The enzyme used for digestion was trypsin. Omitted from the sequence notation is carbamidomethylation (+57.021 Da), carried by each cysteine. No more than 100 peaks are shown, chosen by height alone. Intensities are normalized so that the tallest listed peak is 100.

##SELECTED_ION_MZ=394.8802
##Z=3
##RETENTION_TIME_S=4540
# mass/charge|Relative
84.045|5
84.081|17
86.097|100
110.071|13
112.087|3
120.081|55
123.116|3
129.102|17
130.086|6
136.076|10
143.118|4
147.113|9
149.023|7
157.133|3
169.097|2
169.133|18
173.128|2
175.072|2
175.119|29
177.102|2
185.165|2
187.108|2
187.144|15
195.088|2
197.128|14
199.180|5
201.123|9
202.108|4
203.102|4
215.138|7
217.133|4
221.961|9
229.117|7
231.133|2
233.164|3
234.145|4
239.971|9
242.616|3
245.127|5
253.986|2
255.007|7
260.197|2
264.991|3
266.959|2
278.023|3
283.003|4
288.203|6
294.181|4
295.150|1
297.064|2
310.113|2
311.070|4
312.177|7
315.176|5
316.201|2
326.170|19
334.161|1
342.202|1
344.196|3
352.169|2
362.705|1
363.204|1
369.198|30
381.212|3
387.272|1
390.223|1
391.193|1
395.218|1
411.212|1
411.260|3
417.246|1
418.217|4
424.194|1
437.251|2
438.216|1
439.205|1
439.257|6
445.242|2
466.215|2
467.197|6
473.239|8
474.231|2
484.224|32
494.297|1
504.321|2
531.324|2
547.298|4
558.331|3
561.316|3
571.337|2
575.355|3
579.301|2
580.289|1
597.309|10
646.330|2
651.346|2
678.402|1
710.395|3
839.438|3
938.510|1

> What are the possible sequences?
{"FPVEIIN[Deamidated]GHR": 0.99}

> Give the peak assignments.
175.119: y(1)+, 312.177: y(2)+, 369.198: y(3)+, 484.224: y(4)+, 242.616: y(4)++, 597.309: y(5)+, 710.395: y(6)+, 839.438: y(7)+, 938.510: y(8)+, 245.127: b(2)+, 344.196: b(3)+, 473.239: b(4)+, 295.150: y(2)-NH3+, 352.169: y(3)-NH3+, 466.215: y(4)-H2O+, 467.197: y(4)-NH3+, 411.212: y(7)-H2O++, 217.133: a(2)+, 316.201: a(3)+, 445.242: a(4)+, 169.133: internal PV-CO, 195.088: internal GH, 197.128: internal PV, 201.123: internal VE-CO, 229.117: internal VE, 310.113: internal N[Deamidated]GH, 326.170: internal PVE, 342.202: internal VEI, 439.257: internal PVEI, 84.045: E-H2O immonium, 86.097: L/I immonium, 110.071: H immonium, 112.087: R-NH3 immonium, 120.081: F immonium